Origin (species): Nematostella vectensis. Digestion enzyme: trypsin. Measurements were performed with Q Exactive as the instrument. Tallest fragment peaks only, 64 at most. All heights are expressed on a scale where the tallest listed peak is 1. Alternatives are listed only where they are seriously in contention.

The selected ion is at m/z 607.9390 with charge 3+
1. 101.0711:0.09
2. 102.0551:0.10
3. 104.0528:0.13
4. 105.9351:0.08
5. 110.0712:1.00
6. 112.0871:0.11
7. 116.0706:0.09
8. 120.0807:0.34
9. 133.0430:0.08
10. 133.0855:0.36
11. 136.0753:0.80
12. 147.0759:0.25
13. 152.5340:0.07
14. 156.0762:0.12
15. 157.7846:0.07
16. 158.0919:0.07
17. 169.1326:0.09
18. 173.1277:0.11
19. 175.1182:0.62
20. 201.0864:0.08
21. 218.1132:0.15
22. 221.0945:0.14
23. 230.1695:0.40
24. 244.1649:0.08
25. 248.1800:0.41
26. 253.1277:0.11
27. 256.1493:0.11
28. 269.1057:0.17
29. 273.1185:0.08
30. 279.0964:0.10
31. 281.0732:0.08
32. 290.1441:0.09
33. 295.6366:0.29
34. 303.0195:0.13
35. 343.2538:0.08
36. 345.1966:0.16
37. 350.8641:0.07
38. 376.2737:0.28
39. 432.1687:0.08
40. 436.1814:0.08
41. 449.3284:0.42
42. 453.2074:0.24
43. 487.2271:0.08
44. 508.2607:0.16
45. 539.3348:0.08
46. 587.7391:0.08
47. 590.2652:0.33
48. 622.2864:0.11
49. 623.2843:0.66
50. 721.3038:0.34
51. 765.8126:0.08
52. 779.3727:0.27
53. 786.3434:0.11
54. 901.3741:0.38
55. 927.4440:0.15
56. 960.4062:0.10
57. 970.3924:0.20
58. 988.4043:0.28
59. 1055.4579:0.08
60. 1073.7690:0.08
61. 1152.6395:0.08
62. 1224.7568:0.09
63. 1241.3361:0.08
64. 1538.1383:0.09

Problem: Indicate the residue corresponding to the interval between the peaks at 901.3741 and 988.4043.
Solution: Delta = 87.0302; match: serine (S) (residue mass 87.0320).

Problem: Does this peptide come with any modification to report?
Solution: Yes. Modification(s): a TMT 6/10/11-plex tag on the N-terminus.

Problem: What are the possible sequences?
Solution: [TMT6plex]-DYDYDSIMHYDR
How sure: 99%

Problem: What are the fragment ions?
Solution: immonium M 104.0528 | immonium H 110.0712 | immonium R-NH3 112.0871 | immonium Y 136.0753 | y1-NH3 158.0919 | y1 175.1182 | cleaved tag 230.1695 | internal-MH 269.1057 | y2-NH3 273.1185 | internal-YD 279.0964 | y2 290.1441 | y4++ 295.6366 | b1 345.1966 | internal-MHY 432.1687 | y3-NH3 436.1814 | y3 453.2074 | b2 508.2607 | y4 590.2652 | b3 623.2843 | y5 721.3038 | b4 786.3434 | b5 901.3741 | a6 960.4062 | b6-H2O 970.3924 | b6 988.4043

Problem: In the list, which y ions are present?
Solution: y1, y2, y3, y4 and y5.

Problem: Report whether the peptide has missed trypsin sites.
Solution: Missed cleavages: none.